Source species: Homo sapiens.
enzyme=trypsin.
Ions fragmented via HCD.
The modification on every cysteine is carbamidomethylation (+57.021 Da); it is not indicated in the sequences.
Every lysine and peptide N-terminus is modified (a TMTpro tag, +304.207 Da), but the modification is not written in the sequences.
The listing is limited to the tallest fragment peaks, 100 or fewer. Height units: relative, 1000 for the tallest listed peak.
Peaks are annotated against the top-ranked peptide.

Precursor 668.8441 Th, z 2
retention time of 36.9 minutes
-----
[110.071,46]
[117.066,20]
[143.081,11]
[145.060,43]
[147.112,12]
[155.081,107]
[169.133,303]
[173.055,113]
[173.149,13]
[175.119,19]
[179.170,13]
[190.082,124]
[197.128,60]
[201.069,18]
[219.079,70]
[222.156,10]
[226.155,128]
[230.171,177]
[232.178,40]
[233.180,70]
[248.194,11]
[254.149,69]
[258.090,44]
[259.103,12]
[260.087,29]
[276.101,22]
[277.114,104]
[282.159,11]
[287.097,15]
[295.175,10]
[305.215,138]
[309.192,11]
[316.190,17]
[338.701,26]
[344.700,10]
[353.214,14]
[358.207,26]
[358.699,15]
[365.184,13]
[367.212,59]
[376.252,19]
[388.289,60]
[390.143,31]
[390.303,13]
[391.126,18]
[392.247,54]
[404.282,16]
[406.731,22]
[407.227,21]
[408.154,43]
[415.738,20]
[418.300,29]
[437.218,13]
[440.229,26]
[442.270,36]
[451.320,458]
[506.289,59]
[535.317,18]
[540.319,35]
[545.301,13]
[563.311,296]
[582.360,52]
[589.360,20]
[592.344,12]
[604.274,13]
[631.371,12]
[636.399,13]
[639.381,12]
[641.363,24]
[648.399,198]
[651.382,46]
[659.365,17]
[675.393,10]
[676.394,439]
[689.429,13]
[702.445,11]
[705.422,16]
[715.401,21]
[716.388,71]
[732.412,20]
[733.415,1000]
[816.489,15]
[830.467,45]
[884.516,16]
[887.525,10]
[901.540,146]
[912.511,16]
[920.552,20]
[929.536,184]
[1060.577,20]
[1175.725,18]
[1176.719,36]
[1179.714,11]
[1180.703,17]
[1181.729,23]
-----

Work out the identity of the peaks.
m/z 117.066: int. SG-CO
m/z 145.060: int. SG
m/z 155.081: int. GP
m/z 169.133: int. PV-CO
m/z 173.055: y2-NH3
m/z 190.082: y2
m/z 197.128: int. PV
m/z 201.069: int. MS-H2O
m/z 219.079: int. MS
m/z 254.149: int. GPV
m/z 258.090: int. MSG-H2O
m/z 259.103: y3-H2O
m/z 260.087: y3-NH3
m/z 276.101: int. MSG
m/z 277.114: y3
m/z 305.215: cleaved tag
m/z 390.143: y4-H2O
m/z 391.126: y4-NH3
m/z 392.247: b1
m/z 408.154: y4
m/z 506.289: b2
m/z 535.317: a3
m/z 545.301: b3-H2O
m/z 563.311: b3
m/z 604.274: y6
m/z 648.399: a4
m/z 659.365: b4-NH3
m/z 676.394: b4
m/z 705.422: a5
m/z 715.401: b5-H2O
m/z 716.388: b5-NH3
m/z 733.415: b5
m/z 830.467: b6
m/z 901.540: a7
m/z 912.511: b7-NH3
m/z 929.536: b7
m/z 1060.577: b8

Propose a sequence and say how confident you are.
SNGLGPVMSGN (prob. 99%)

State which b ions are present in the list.
b1, b2, b3, b4, b5, b6, b7 and b8.

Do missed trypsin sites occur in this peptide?
Zero missed sites.